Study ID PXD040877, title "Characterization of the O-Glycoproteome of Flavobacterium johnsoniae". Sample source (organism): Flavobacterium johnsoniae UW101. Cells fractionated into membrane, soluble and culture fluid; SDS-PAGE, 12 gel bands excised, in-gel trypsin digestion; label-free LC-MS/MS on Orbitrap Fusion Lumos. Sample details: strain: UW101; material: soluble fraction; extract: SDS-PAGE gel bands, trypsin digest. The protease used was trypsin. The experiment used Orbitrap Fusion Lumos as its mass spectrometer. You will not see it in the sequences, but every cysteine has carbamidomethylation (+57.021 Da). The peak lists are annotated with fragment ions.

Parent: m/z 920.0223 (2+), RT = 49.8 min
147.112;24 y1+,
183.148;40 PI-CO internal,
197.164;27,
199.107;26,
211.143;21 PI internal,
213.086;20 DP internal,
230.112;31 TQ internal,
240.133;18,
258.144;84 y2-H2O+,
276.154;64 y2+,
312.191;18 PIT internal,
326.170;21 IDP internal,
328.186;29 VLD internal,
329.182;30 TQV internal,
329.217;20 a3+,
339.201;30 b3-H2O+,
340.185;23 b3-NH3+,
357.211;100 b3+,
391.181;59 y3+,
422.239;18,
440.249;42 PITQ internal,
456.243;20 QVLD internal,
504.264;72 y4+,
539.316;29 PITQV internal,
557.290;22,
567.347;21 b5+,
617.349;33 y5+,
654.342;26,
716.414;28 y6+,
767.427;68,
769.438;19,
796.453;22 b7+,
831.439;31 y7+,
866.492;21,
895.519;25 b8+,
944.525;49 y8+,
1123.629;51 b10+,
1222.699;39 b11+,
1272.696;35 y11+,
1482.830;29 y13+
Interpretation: KIDPITQVLDVILDQ[Deamidated]K
Estimated confidence: 99%
Modified residues: deamidation on Q15 | Formula: C83H143N19O27 | Calculated monoisotopic mass: 1838.0401 Da | Error: -5.5 ppm | Intensity explained: 82% | Protein match: Pyruvate dehydrogenase E1 component subunit alpha (pdhA, A5FJN8) | Protein's organism: Flavobacterium johnsoniae | Neutral mass: 1838.030 Da